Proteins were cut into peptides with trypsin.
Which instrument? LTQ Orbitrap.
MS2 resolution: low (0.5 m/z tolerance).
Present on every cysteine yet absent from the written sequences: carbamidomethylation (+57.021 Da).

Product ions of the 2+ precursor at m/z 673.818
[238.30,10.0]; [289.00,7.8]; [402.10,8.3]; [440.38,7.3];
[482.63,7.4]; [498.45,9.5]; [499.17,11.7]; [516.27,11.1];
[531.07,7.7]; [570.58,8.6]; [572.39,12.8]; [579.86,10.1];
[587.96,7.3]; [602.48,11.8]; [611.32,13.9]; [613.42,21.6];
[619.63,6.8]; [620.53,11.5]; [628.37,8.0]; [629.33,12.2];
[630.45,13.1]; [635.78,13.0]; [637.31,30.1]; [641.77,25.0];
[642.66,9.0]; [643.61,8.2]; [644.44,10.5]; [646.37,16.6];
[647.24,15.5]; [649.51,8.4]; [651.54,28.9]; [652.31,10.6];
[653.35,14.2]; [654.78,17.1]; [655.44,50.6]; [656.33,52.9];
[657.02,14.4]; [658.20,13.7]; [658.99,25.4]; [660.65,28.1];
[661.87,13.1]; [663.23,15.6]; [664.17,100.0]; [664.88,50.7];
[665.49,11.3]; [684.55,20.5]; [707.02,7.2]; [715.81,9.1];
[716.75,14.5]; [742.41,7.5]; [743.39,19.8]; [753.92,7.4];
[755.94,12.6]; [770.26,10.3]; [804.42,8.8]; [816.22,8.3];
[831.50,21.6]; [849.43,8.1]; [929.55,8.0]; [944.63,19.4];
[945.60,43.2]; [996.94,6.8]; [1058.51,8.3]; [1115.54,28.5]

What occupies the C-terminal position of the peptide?
Arginine, R.

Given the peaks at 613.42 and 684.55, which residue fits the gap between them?
The gap amounts to 71.13; the matching residue is alanine (A) at residue mass 71.04.

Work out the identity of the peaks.
y2 238.30
b3 289.00
b4 402.10
y4 498.45
b5-17 499.17
b5 516.27
y5 613.42
b6-17 646.37
b6 663.23
p-18(2+) 664.88
y6 684.55
y7 831.50
b8 849.43
b9-18 944.63
y8 945.60
y9 1058.51
y10 1115.54

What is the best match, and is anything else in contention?
1) ACGLNFADLM(ox)GR(+6), 0.99

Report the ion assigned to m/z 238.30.
The signal at m/z 238.30 corresponds to y2, namely the last 2 residues (GR), charge 1+.

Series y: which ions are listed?
y2, y4, y5, y6, y7, y8, y9 and y10.

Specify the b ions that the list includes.
b3, b4, b5, b6 and b8.